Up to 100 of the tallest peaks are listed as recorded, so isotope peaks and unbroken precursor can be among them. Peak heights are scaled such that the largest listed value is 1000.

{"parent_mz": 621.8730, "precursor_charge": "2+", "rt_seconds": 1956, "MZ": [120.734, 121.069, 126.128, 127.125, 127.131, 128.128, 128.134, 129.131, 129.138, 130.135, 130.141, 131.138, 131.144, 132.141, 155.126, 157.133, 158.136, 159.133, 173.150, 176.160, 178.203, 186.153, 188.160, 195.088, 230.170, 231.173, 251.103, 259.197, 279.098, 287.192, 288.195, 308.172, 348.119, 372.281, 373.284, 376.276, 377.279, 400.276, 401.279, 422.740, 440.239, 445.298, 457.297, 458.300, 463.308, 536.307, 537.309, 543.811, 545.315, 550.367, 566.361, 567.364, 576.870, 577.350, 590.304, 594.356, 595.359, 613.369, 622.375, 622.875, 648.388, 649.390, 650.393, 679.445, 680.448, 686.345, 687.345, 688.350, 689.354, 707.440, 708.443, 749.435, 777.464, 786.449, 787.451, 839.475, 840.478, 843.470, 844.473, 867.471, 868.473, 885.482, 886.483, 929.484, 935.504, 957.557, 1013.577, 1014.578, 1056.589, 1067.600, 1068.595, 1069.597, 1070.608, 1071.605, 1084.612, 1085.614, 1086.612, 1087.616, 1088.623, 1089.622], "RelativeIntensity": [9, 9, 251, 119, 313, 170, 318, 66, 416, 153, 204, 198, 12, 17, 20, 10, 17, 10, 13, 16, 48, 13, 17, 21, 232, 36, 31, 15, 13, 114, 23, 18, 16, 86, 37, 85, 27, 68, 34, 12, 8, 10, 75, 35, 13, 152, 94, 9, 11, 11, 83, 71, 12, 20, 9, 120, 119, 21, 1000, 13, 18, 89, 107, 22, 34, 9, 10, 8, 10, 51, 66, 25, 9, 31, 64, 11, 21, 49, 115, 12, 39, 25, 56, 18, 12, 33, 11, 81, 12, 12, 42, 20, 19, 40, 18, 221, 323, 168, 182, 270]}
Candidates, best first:
1. [TMT6plex]-GIGHLC[Carbamidomethyl]K[TMT6plex] (confidence 99%)
Monoisotopic mass: 1241.7320 Da | Cleavages seen: 6 of 6 | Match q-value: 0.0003 | Protein: L-serine dehydratase/L-threonine deaminase (Sds, Q8VBT2) | Protein positions: 44-50 | Species: Mus musculus | Neutral mass: 1241.731 Da | Order taken from the database: none
Explained peaks:
129.138,tag reporter
128.134,tag reporter
127.131,tag reporter
126.128,tag reporter
230.170,cleaved tag
130.141,tag reporter
131.138,tag reporter
128.128,tag reporter
130.135,tag reporter
536.307,y2
594.356,b4
127.125,tag reporter
287.192,b1
537.309,y2 isotope
649.390,y3
372.281,a2
376.276,y1
566.361,a4
457.297,b3
400.276,b2
129.131,tag reporter
707.440,b5
843.470,y5
373.284,a2 isotope
231.173,cleaved tag isotope
458.300,b3 isotope
401.279,b2 isotope
786.449,y4
377.279,y1 isotope
288.195,b1 isotope
679.445,a5
308.172,internal-IGH
132.141,tag reporter isotope
259.197,a1
131.144,tag reporter
867.471,b6
839.475,a6

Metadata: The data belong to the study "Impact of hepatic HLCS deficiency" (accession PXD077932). Organism: Mus musculus. Proteolysis was carried out with trypsin. The fragmentation method was HCD, and the measurements were made on Orbitrap Fusion Lumos.